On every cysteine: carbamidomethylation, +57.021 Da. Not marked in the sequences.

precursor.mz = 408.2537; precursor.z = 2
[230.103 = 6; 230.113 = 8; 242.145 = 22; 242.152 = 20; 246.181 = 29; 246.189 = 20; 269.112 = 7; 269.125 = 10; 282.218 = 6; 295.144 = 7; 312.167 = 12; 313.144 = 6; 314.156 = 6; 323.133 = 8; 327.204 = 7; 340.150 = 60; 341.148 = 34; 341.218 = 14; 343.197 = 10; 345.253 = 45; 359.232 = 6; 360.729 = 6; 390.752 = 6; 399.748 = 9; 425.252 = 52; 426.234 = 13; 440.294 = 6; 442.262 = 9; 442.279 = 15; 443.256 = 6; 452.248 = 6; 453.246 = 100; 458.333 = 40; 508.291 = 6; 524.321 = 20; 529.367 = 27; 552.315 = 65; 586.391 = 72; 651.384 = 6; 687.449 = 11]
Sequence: QTGAIVVK
Assignment confidence: 0.99
Modified residues: none
Molecular formula: C36H66N10O11
Theoretical neutral mass: 814.4913 Da
Error: +2.0 ppm
Share of listed intensity explained: 60%
Bonds covered: 6 of 7
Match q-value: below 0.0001
Protein: ABC transporter, periplasmic substrate-binding protein, hypothetical (BruAb1_2028, Q57AK5)
Protein positions: 267-274
Observed mass: 814.493 Da
Peak identities: {"230.11": "b2", "242.15": "internal-GAI", "246.18": "y2", "269.13": "b3-H2O", "341.15": "b4-NH3", "341.22": "internal-GAIV", "343.20": "internal-TGAI", "345.25": "y3", "453.25": "b5-H2O", "458.33": "y4", "529.37": "y5", "552.32": "b6-H2O", "586.39": "y6", "651.38": "b7-H2O", "687.45": "y7"}

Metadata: The sample material stems from Brucella abortus. Sample conditions: material: cell lysate; extract: Strep-tag affinity pull-down of MpcA (MagStrep XT beads). The proteins had been digested by trypsin. The mass spectrometer used for acquisition was timsTOF Pro.